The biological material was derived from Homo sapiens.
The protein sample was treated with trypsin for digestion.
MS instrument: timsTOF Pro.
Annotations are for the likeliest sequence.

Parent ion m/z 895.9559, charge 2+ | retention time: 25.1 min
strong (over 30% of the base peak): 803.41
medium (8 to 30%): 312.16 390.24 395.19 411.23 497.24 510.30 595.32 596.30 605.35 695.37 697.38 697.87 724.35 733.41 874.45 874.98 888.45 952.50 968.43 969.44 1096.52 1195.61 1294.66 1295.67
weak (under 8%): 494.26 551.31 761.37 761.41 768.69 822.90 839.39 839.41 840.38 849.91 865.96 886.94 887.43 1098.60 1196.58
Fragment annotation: y4 at 595.32, y5 at 724.35, y6 at 839.39, y7 at 968.43, y8 at 1096.52, y9 at 1195.61, y10 at 1294.66, y11^2 at 697.38, y13^2 at 803.41, b5 at 497.24, b6 at 596.30, b7 at 695.37, b9 at 952.50, b11 at 1196.58, prec-H2O^2 at 886.94, prec-NH3^2 at 887.43, internal PDV at 312.16, internal PDVV at 411.23, y10 M+1 at 1295.67
Ranked matches:
- GQPDVVVKEDEEYKR - 0.99
Mods: none | Mass error: +7.0 ppm | Protein match: Acetyl-CoA acetyltransferase, mitochondrial (ACAT1, P24752) | Residues: 244-258 | Protein's organism: Homo sapiens | Neutral mass: 1789.897 Da